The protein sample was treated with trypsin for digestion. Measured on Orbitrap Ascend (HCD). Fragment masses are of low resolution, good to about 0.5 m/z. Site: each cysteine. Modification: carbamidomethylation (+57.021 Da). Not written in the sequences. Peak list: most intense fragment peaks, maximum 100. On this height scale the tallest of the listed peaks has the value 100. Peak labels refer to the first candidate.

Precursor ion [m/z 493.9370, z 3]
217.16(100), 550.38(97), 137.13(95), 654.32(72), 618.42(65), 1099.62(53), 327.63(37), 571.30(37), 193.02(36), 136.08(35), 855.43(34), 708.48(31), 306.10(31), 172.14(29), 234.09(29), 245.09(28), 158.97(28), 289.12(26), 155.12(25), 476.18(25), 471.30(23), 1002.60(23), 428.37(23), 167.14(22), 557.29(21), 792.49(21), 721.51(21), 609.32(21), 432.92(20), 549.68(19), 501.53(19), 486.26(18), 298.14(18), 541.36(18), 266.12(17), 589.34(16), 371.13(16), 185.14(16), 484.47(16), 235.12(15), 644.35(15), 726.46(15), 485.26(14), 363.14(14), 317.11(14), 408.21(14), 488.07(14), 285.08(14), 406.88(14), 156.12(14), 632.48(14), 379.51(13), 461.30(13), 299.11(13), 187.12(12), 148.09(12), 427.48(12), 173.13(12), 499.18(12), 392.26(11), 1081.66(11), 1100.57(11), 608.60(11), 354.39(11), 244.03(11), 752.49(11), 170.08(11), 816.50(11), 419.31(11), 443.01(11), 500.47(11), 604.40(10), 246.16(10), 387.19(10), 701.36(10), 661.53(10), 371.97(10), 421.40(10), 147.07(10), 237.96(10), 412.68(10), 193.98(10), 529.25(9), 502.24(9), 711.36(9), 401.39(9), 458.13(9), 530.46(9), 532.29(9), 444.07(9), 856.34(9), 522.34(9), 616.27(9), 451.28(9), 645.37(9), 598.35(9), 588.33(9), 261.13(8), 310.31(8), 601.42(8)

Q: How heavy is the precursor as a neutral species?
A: The m/z less the proton mass (1.00728), all multiplied by 3, is 1478.789 Da.

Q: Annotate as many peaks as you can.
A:
y1 155.12
y3 371.13
y5 571.30
y6 708.48
y7 855.43
y7^2 428.37
y8 1002.60
y9 1099.62
y9^2 550.38
y10^2 618.42
b2 245.09
y1-H2O 137.13
y2-H2O 266.12
b4-NH3 461.30
b11-H2O^2 654.32
a2 217.16
y7 M+1 856.34
y9 M+1 1100.57

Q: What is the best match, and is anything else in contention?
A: MIK[Label:13C(6)15N(2)]PFFHSLSEK[Label:13C(6)15N(2)]
Probability: 0.99